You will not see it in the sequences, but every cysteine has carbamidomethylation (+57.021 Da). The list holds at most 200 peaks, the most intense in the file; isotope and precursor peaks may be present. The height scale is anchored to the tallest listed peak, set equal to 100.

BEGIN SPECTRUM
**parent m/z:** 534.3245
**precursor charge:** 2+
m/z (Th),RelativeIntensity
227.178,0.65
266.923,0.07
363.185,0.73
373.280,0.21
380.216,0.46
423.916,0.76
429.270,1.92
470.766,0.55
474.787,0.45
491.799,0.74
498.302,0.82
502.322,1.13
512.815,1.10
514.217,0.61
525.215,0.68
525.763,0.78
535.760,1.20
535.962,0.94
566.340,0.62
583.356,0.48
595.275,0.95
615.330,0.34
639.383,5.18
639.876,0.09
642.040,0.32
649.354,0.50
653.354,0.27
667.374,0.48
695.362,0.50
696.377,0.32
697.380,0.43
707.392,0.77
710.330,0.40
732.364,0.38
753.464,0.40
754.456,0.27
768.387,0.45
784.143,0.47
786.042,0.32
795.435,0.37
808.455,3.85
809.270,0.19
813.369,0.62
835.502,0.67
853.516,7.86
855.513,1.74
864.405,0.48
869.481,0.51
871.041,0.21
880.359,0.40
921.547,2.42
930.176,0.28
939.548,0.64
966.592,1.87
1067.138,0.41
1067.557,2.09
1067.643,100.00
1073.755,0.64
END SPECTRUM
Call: TLK[hydroxyisobutyryl]HELLK
Est. probability: 0.90
Mods: hydroxyisobutyrylation on K3
Calculated mass: 1066.6386 Da
Share of listed intensity explained: 83%
Bonds covered: 7 of 7
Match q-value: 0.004
From protein: Serum paraoxonase/lactonase 3 (Pon3, Q62087)
Organism: Mus musculus
Annotation: 1067.643 = p+ | 853.516 = y6+ | 639.383 = y5+ | 808.455 = b6+ | 921.547 = b7+ | 429.270 = b3+ | 966.592 = y7+ | 502.322 = y4+ | 835.502 = y6-H2O+ | 566.340 = b4+ | 695.362 = b5+ | 667.374 = a5+ | 373.280 = y3+

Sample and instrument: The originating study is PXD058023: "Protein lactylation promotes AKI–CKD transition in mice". The sample analysed here came from Mus musculus. Sample details: material: kidney. Proteins were subjected to digestion with trypsin. Acquired on timsTOF Pro. Fragment peaks have been charge-reduced to 1+ wherever their charge could be determined.